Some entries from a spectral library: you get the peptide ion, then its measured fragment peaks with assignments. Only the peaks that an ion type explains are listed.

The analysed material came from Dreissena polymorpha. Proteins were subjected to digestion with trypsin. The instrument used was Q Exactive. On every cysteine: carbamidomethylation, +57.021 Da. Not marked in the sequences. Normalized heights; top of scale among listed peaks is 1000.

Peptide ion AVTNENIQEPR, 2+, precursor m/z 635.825
1100.534 [463](y9+) 1083.504 [60](y9-NH3+) 885.443 [343](y7+) 867.431 [54](y7-H2O+) 756.399 [409](y6+)
642.354 [224](y5+) 529.273 [444](y4+) 512.246 [46](y4-NH3+) 401.215 [210](y3+) 345.139 [123](TNE internal)
272.171 [1000](y2+) 255.144 [129](y2-NH3+) 244.092 [127](NE internal) 226.082 [64](NE-H2O internal) 216.098 [309](TN internal)
201.123 [52](VT internal) 198.086 [94](TN-H2O internal) 175.119 [593](y1+) 173.129 [131](VT-CO internal) 171.113 [458](b2+)
158.092 [61](y1-NH3+) 143.118 [699](a2+) 112.086 [47](imm R-NH3) 102.055 [69](imm E) 101.071 [115](imm Q)
Estimated confidence: almost certain, 99%

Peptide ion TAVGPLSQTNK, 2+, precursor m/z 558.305
943.515 [160](y9+) 844.451 [403](y8+) 787.421 [205](y7+) 690.370 [71](y6+) 577.288 [302](y5+)
394.220 [180](y7++) 362.204 [72](y3+) 173.092 [668](b2+) 147.113 [260](y1+) 145.097 [496](a2+)
130.087 [226](y1-NH3+) 129.102 [1000](y1-H2O+) 101.071 [190](imm Q) 86.097 [578](imm L/I) 84.081 [625](imm K-NH3)
84.045 [246](imm Q-NH3)
Estimated confidence: almost certain, 99%

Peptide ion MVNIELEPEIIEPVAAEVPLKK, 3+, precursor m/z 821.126
1632.961 [211](y15+) 1293.779 [289](y12+) 1180.696 [345](y11+) 1051.652 [1000](y10+) 855.531 [226](y8+)
829.408 [198](b7+) 817.475 [201](y15++ isotope) 816.979 [156](y15++) 784.503 [146](y7+) 584.411 [139](y5+)
582.315 [262](PEIIE internal) 567.315 [136](PVAAEV internal) 485.343 [614](y4+) 469.230 [207](ELEP internal) 468.245 [114](PVAAE internal)
458.239 [167](b4+) 453.274 [123](PEII internal) 357.177 [176](NIE internal) 345.158 [426](b3+) 340.187 [404](LEP internal)
339.241 [154](PLK internal) 231.116 [391](b2+) 203.121 [812](a2+)
Estimated confidence: almost certain, 99%

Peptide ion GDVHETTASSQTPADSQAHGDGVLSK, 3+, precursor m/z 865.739
1381.676 [1000](y14+) 1363.666 [110](y14-H2O+) 1214.545 [136](b12+) 1196.521 [111](b12-H2O+) 1113.482 [85](b11+)
1098.557 [207](y11+) 898.394 [108](b9+) 883.455 [103](y9+) 880.374 [246](b9-H2O+) 849.417 [108](y17++)
812.420 [320](y8+) 811.355 [245](b8+) 793.347 [225](b8-H2O+) 741.869 [75](y15++) 740.324 [110](b7+)
691.841 [344](y14++ isotope) 691.337 [283](y14++) 675.369 [299](y7+) 639.278 [128](b6+) 607.295 [71](y12++)
538.226 [338](b5+) 503.319 [128](y5+) 409.186 [451](b4+) 381.188 [106](a4+) 368.155 [70](HET internal)
366.178 [85](VHE internal) 347.228 [223](y3+) 284.124 [238](PAD internal) 237.135 [81](VH internal) 234.144 [418](y2+)
216.134 [71](y2-H2O+) 216.097 [92](SQ internal)
Estimated confidence: almost certain, 99%